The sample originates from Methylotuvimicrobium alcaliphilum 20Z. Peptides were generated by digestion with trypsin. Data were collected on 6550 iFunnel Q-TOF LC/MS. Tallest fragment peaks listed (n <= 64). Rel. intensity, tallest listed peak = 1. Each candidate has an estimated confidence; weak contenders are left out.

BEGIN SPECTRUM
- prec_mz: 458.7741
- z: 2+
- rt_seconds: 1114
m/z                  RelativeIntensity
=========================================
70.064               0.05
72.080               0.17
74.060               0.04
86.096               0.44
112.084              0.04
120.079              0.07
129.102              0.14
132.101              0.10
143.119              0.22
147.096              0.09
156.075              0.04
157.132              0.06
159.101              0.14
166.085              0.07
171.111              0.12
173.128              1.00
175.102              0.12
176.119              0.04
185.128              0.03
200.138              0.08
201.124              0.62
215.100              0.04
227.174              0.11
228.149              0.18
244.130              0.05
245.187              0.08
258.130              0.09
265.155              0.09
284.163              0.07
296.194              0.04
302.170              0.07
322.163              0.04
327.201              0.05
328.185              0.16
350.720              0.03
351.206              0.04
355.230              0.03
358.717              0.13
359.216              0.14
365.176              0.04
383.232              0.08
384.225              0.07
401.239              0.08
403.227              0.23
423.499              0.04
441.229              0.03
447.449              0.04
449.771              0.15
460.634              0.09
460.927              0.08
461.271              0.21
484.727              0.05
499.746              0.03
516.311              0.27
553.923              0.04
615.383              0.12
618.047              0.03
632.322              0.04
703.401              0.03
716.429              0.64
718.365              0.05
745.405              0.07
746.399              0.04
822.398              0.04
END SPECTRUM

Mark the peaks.
403.227: y3
516.311: y4
615.383: y5
716.429: y6
358.717: y6(2+)
201.124: b2
302.170: b3
401.239: b4
284.163: b3-H2O
383.232: b4-H2O
173.128: a2
449.771: precursor-H2O(2+)
72.080: immonium V
74.060: immonium T
86.096: immonium L/I

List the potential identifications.
SITVLVER 0.98